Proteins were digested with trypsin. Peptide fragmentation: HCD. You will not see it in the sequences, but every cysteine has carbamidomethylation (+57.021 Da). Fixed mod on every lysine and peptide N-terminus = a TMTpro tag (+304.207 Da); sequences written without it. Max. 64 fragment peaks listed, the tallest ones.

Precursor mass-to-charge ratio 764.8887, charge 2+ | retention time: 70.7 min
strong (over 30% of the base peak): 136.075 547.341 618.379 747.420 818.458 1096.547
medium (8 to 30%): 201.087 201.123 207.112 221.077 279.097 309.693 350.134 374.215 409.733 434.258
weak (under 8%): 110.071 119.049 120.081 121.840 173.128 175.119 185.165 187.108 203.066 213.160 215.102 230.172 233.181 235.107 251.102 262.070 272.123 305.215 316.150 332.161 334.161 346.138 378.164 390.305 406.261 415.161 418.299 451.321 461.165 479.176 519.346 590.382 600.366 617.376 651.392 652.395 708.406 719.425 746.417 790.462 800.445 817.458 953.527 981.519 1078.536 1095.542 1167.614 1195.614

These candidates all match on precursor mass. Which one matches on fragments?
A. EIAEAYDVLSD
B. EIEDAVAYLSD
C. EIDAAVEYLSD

Option A.

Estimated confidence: near certain
Explained peaks: y2 (221.08) | y3 (334.16) | b1 (434.26) | b2 (547.34) | b3 (618.38) | b4 (747.42) | b5 (818.46) | b6 (981.52) | b7 (1096.55) | b8 (1195.61) | y2-18 (203.07) | y3-18 (316.15) | b3-18 (600.37) | b5-18 (800.45) | b7-18 (1078.54) | a1 (406.26) | a2 (519.35) | a3 (590.38) | a4 (719.43) | a5 (790.46) | a6 (953.53) | a8 (1167.61) | internal LS-28 (173.13) | internal VL-28 (185.17) | internal DV-28 (187.11) | internal AE (201.09) | internal LS (201.12) | internal AY-28 (207.11) | internal VL (213.16) | internal DV (215.10) | internal AY (235.11) | internal YD-28 (251.10) | internal AEA (272.12) | internal YD (279.10) | internal AYD (350.13) | internal YDV (378.16) | internal EAYD (479.18) | immonium Y (136.08) | whole tag (305.22)